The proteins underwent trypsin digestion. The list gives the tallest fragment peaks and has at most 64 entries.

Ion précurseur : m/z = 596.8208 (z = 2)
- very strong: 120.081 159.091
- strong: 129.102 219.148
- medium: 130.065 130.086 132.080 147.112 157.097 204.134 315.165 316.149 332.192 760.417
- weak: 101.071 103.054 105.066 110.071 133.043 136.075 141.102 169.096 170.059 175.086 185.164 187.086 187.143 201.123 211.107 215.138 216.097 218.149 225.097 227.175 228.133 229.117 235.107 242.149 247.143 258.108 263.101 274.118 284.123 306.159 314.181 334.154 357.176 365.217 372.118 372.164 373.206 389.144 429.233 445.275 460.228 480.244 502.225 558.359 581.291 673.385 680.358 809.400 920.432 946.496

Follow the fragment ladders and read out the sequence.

Since the precursor at m/z 596.8208 has charge 2+, its neutral mass is 1191.627 Da.

Reading from the C-terminal end, the y series starts at water plus a proton (19.018):
y1 147.112: +128.094 = K
y2 204.134: +57.022 = G
y3 332.192: +128.058 = Q
y4 445.275: +113.083 = L/I
y5 558.359: +113.084 = L/I
y6 673.385: +115.026 = D
y7 760.417: +87.032 = S
y8 946.496: +186.079 = W
Spacing between the final y ion and MH+: 246.14 = a mass that would fit F + V

These steps get as far as (246.14 Da)WSDLLQGK, leaving the gaps open. Mass does not tell L from I, so L stands for either.

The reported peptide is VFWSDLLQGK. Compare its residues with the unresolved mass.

The gap of 246.14 is VF, calculated 246.137.
Peptide mass: 1191.629 Da (calculated).

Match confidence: near certain
Ions assigned:
imm. Q: 101.071
imm. F: 120.081
y1-H2O: 129.102
y1-NH3: 130.086
y1: 147.112
imm. W: 159.091
internal-DL-CO: 201.123
y2: 204.134
a2: 219.148
internal-LL: 227.175
internal-DL: 229.117
internal-LQ: 242.149
b2: 247.143
internal-WS: 274.118
internal-FW-CO: 306.159
y3-H2O: 314.181
y3-NH3: 315.165
internal-SDL: 316.149
y3: 332.192
internal-FW: 334.154
internal-WSD: 389.144
internal-SDLL: 429.233
y4: 445.275
internal-WSDL: 502.225
y5: 558.359
y6: 673.385
y7: 760.417
y8: 946.496